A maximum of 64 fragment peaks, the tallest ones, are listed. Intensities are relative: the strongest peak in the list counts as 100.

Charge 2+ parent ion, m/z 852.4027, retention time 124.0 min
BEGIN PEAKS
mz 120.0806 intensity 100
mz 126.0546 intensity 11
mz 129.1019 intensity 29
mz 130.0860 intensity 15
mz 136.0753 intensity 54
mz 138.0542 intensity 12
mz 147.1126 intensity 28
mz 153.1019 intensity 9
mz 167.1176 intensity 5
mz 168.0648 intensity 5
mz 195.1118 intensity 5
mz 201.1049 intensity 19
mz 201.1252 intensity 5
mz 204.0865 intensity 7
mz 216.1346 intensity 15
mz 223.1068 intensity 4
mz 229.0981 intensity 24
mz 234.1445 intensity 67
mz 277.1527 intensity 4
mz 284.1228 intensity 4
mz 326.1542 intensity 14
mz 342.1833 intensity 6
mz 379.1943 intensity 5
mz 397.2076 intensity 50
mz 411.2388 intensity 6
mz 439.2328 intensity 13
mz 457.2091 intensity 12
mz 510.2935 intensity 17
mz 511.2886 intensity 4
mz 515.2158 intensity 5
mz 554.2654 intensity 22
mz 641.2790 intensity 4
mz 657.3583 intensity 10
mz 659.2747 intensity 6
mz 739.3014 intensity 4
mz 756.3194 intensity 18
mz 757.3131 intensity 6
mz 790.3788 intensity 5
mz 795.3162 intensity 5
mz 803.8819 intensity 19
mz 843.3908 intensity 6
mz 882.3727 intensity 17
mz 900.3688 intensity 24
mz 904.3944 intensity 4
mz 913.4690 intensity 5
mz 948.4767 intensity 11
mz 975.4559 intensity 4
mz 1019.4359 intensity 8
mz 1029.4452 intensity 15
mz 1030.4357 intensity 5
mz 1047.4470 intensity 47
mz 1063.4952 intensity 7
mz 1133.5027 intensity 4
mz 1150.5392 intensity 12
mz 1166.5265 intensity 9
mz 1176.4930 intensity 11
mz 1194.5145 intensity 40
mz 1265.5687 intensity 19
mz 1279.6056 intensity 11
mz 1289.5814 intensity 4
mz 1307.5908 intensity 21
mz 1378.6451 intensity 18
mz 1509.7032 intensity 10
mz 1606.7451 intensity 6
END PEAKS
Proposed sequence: PPMLDSDGSFFLYSK 99%
Mods: none
Chemical formula: C79H114N16O24S
Calculated mass: 1702.7913 Da
Precursor mass error: -0.2 ppm
Specificity: one end was not made by the enzyme
Order taken from the database: G8-S9
Assigned peaks:
BEGIN PEAKS
mz 120.0806 intensity 100 (F immonium)
mz 126.0546 intensity 11 (?)
mz 129.1019 intensity 29 (y1-H2O)
mz 130.0860 intensity 15 (y1-NH3)
mz 136.0753 intensity 54 (Y immonium)
mz 138.0542 intensity 12 (?)
mz 147.1126 intensity 28 (y1)
mz 153.1019 intensity 9 (?)
mz 167.1176 intensity 5 (a2)
mz 168.0648 intensity 5 (?)
mz 195.1118 intensity 5 (b2)
mz 201.1049 intensity 19 (internal PM-CO)
mz 201.1252 intensity 5 (?)
mz 204.0865 intensity 7 (?)
mz 216.1346 intensity 15 (y2-H2O)
mz 223.1068 intensity 4 (?)
mz 229.0981 intensity 24 (internal PM)
mz 234.1445 intensity 67 (y2)
mz 277.1527 intensity 4 (internal LY)
mz 284.1228 intensity 4 (?)
mz 326.1542 intensity 14 (b3)
mz 342.1833 intensity 6 (internal PML)
mz 379.1943 intensity 5 (y3-H2O)
mz 397.2076 intensity 50 (y3)
mz 411.2388 intensity 6 (a4)
mz 439.2328 intensity 13 (b4)
mz 457.2091 intensity 12 (internal PMLD)
mz 510.2935 intensity 17 (y4)
mz 511.2886 intensity 4 (?)
mz 515.2158 intensity 5 (?)
mz 554.2654 intensity 22 (b5)
mz 641.2790 intensity 4 (?)
mz 657.3583 intensity 10 (y5)
mz 659.2747 intensity 6 (?)
mz 739.3014 intensity 4 (?)
mz 756.3194 intensity 18 (b7)
mz 757.3131 intensity 6 (?)
mz 790.3788 intensity 5 (?)
mz 795.3162 intensity 5 (?)
mz 803.8819 intensity 19 (y14²⁺)
mz 843.3908 intensity 6 (prec-H2O²⁺)
mz 882.3727 intensity 17 (b9-H2O)
mz 900.3688 intensity 24 (b9)
mz 904.3944 intensity 4 (?)
mz 913.4690 intensity 5 (?)
mz 948.4767 intensity 11 (y8)
mz 975.4559 intensity 4 (?)
mz 1019.4359 intensity 8 (?)
mz 1029.4452 intensity 15 (b10-H2O)
mz 1030.4357 intensity 5 (?)
mz 1047.4470 intensity 47 (b10)
mz 1063.4952 intensity 7 (y9)
mz 1133.5027 intensity 4 (y10-NH3)
mz 1150.5392 intensity 12 (y10)
mz 1166.5265 intensity 9 (?)
mz 1176.4930 intensity 11 (b11-H2O)
mz 1194.5145 intensity 40 (b11)
mz 1265.5687 intensity 19 (y11)
mz 1279.6056 intensity 11 (a12)
mz 1289.5814 intensity 4 (b12-H2O)
mz 1307.5908 intensity 21 (b12)
mz 1378.6451 intensity 18 (y12)
mz 1509.7032 intensity 10 (y13)
mz 1606.7451 intensity 6 (y14)
END PEAKS

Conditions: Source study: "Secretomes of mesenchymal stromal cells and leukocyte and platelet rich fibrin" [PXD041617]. The origin of the sample is Homo sapiens. Conditions of this sample: material: L-PRF conditioned medium; extract: conditioned medium, 3 kDa ultrafiltration. Peptides were generated by digestion with trypsin. Acquired on LTQ Orbitrap Elite with HCD.